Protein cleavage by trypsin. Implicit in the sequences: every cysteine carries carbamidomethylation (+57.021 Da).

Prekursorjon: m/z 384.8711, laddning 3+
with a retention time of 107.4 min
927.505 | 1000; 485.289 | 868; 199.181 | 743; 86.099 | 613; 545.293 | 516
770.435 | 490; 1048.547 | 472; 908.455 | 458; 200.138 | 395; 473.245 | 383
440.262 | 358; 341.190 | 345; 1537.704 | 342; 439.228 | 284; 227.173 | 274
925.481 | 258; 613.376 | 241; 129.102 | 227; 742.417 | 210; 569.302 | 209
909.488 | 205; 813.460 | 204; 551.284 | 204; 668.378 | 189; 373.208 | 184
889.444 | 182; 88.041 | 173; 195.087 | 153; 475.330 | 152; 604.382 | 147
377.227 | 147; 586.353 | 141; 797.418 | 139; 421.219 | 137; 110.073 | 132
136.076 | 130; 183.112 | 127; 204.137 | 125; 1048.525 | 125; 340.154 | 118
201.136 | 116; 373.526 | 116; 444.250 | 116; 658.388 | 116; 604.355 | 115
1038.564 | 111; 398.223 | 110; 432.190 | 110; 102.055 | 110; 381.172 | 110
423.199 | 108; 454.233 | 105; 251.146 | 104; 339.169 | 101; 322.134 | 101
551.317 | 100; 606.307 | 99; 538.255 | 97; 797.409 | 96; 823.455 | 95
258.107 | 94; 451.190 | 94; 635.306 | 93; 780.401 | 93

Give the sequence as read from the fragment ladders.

Neutral mass 1151.591 Da (precursor m/z 384.8711, 3+).

Reading the y ions from the C-terminus, with water plus a proton (19.018) as the start:
y 341.190: +322.172 = a stretch of undetermined residues
y 440.262: +99.072 = V
y 569.302: +129.040 = E
y 668.378: +99.076 = V
y 797.418: +129.040 = E
y 925.481: +128.063 = Q
y 1038.564: +113.083 = L/I
Gap from the last y ion to MH+: 114.03 = N

These steps get as far as NLQEVEV<322.172>, leaving the gaps open. Each L may be isoleucine.

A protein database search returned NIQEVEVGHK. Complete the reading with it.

The gap of 322.172 is GHK, calculated 322.175.
Calculated mass 1151.593 Da; observed 1151.591 Da.

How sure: almost certain
Fragment matches:
86.10	immonium L/I
102.06	immonium E
110.07	immonium H
129.10	y1-H2O
200.14	a2
339.17	b3-NH3
341.19	y3
423.20	internal-EVGH
440.26	y4
454.23	y8-H2O++
551.28	y5-H2O
569.30	y5
668.38	y6
780.40	y7-NH3
797.42	y7
908.46	y8-NH3
925.48	y8
1038.56	y9